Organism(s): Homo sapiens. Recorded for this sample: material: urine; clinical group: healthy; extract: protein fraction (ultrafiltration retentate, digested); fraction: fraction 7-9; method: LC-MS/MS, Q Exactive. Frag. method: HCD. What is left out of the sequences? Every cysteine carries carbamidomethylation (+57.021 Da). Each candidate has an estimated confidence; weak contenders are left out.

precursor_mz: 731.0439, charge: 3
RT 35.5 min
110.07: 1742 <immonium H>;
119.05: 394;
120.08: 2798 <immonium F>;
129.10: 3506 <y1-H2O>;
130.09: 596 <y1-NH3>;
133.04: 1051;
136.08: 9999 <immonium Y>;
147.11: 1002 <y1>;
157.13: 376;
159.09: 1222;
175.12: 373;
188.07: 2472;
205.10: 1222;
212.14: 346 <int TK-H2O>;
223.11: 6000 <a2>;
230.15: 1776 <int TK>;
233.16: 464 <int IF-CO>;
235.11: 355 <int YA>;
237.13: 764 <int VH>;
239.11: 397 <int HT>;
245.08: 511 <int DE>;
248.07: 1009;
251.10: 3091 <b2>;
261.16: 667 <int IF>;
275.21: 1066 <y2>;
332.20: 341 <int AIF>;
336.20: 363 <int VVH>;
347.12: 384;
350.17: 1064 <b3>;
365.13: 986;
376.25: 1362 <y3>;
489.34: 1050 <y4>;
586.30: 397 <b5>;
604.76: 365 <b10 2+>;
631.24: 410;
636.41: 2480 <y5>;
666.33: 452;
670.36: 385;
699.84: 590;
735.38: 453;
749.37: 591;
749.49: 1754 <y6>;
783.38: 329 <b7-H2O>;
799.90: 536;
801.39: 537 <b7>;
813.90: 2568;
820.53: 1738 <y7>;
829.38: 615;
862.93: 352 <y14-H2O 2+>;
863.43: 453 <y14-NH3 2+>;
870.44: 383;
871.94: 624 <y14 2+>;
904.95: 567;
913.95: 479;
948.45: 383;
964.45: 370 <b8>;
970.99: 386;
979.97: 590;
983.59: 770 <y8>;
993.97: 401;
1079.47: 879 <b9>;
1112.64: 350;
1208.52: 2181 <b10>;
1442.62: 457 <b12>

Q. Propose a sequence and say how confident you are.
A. SYVVHTNYDEYAIFLTKK
Est. probability: 99%

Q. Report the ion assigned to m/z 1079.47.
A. m/z 1079.47 is identified as b9, representing the first 9 residues (SYVVHTNYD), charge 1+.

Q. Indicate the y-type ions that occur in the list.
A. y1, y2, y3, y4, y5, y6, y7, y8 and y14.

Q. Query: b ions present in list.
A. b2, b3, b5, b7, b8, b9, b10 and b12.